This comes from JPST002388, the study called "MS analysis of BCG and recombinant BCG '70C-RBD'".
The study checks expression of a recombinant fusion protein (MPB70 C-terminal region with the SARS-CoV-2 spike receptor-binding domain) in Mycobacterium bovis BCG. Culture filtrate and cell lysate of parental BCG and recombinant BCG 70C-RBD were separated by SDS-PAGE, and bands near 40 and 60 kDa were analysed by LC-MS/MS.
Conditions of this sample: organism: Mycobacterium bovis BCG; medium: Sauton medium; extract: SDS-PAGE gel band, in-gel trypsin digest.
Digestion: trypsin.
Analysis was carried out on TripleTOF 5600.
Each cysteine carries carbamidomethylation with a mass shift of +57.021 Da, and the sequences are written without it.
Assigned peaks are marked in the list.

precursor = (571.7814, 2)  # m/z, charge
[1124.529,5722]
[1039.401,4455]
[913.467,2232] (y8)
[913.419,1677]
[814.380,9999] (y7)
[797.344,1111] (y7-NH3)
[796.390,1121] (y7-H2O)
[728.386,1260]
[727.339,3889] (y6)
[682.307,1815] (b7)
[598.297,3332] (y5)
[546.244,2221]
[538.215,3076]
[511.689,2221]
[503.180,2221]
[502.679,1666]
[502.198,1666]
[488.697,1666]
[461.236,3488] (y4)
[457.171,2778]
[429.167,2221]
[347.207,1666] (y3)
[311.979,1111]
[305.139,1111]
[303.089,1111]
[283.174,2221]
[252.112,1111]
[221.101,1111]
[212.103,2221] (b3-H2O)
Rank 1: AGTVSEHNATR, 99%
Modified residues: none
Molecular formula: C45H75N17O18
Precursor mass error: +0.6 ppm
Measured neutral mass: 1141.548 Da